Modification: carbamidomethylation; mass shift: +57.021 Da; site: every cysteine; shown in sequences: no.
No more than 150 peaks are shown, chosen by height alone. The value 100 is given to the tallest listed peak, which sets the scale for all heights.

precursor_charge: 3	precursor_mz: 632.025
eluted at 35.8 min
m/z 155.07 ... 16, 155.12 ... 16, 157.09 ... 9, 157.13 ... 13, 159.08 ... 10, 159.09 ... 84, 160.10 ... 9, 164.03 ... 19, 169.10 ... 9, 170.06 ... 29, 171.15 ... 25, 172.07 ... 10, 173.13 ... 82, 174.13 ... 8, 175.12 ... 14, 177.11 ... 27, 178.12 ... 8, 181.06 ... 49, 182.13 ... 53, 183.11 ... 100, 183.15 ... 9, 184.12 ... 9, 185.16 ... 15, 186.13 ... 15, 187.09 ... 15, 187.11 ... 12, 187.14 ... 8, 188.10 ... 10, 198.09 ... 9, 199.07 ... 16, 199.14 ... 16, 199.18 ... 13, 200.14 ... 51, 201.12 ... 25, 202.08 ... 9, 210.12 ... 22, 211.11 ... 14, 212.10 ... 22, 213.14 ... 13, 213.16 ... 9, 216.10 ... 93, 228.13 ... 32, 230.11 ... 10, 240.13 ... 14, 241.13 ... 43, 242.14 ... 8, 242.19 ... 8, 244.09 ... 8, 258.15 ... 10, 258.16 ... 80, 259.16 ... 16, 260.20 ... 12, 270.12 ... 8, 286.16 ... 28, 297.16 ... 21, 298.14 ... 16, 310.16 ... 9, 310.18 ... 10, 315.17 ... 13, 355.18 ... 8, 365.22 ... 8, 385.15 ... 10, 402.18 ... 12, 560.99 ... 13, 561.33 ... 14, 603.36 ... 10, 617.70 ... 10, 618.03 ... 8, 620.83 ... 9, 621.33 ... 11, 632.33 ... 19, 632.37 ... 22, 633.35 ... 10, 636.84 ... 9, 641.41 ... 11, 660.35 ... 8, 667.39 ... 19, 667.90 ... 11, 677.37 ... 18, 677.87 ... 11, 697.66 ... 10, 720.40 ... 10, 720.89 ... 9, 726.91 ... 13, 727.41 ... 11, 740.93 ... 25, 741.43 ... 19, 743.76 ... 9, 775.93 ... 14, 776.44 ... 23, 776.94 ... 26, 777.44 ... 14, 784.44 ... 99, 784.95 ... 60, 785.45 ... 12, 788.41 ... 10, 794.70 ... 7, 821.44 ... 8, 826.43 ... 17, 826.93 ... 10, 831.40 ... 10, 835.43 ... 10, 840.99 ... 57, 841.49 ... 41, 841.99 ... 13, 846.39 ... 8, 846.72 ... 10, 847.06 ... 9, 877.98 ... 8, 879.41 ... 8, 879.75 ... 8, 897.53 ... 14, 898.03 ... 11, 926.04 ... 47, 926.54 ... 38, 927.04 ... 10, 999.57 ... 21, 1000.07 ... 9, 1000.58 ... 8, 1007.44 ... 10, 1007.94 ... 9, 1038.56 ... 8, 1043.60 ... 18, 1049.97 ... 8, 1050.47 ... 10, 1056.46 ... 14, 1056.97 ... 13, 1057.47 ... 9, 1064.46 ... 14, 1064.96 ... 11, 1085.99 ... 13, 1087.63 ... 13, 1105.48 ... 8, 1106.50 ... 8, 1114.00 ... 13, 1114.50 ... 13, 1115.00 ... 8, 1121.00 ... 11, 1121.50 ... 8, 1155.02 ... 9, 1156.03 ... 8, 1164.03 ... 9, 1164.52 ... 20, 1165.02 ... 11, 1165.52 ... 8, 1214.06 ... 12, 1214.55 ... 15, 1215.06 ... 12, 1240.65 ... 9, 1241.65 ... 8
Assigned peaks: y15++ isotope (776.94); y15++ (776.44); b3-H2O+ (212.10); y13++ (677.37); y15++ 2nd isotope (777.44); y14++ (726.91); y14++ isotope (727.41); y12++ isotope (621.33); y13++ isotope (677.87); b3+ (230.11); b2+ (159.08); y12++ (620.83); y12+ (1240.65); y12+ isotope (1241.65); y10+ (1038.56)
Leading candidate: ASAIVVITTSGKSAFQVSK
Est. probability: 0.90
PTMs: none
Matched intensity: 8%
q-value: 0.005
Protein match: Pyruvate kinase (Pyk, O62619)
Residues: 427-445
Measured neutral mass: 1893.053 Da

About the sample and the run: Sample from Drosophila melanogaster. The sample: material: ovary; genotype: transgenic Zucchini-TurboID; treatment: bait: Zucchini-TurboID; extract: streptavidin-enriched biotinylated peptides. The proteins had been digested by trypsin. The instrument in this experiment was Orbitrap Eclipse; ions were fragmented by HCD.